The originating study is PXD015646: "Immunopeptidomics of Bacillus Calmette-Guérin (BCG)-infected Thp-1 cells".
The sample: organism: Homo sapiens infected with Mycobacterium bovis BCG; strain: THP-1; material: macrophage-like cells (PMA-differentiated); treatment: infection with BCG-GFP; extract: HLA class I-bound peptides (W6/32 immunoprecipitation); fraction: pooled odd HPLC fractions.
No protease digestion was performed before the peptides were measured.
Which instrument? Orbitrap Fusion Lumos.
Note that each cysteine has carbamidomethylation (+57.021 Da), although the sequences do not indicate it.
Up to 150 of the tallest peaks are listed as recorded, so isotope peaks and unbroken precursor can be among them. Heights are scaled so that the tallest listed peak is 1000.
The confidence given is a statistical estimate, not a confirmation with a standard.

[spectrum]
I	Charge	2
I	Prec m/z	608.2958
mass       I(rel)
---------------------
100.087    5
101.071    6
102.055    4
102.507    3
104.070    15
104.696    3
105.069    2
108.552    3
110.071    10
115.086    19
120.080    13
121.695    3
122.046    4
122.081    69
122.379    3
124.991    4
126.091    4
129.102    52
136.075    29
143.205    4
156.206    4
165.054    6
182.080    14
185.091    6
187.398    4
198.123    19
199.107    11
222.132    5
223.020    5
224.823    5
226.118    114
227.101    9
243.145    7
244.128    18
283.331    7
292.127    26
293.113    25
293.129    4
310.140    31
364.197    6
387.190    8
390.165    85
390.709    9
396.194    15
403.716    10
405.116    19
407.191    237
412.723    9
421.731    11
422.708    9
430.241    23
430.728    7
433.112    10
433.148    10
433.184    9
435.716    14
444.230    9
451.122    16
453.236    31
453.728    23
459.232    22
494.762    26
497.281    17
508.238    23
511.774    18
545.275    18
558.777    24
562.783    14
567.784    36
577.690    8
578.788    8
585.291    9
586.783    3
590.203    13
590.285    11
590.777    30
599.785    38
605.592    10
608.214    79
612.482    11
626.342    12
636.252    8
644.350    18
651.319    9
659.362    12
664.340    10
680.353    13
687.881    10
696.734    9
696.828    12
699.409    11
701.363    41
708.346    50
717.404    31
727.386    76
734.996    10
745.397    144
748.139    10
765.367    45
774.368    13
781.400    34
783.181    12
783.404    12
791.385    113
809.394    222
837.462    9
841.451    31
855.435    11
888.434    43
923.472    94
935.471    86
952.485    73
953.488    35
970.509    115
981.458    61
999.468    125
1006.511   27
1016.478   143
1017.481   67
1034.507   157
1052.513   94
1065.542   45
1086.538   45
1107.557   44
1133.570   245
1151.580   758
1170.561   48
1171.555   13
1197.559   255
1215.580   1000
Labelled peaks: precursor+ 1215.580; y3+ 407.191; b6+ 809.394; b8+ 1034.507; b6-CH4SO+ 745.397; b8-CH4SO+ 970.509; b6-H2O+ 791.385; y3-NH3+ 390.165; b5+ 708.346; y8+ 1086.538; b7-H2O+ 888.434; precursor-NH3++ 599.785; a6+ 781.400; y2+ 310.140; immonium Y 136.075; a8+ 1006.511; y2-H2O+ 292.127; y2-NH3+ 293.113; b7++ 453.728; y4+ 508.238; b5-CH4SO+ 644.350; b4-CH4SO+ 497.281; b6-H2O++ 396.194; y1+ 182.080; immonium F 120.080; a5+ 680.353; y6+ 783.404; b3+ 433.184; immonium Q 101.071; a1+ 102.055; y2-H2O+ isotope 293.129
Assignment: EM[+15.9949]RKFTPQY
Chance of being right: 99%
PTMs: oxidation on M2
Chemical formula: C54H82N14O16S
Calculated mass: 1214.5754 Da
Share of listed intensity explained: 42%
Bond coverage: 6 of 8
Observed mass: 1214.577 Da
Stretches of unproven order: M2-R3, K4-F5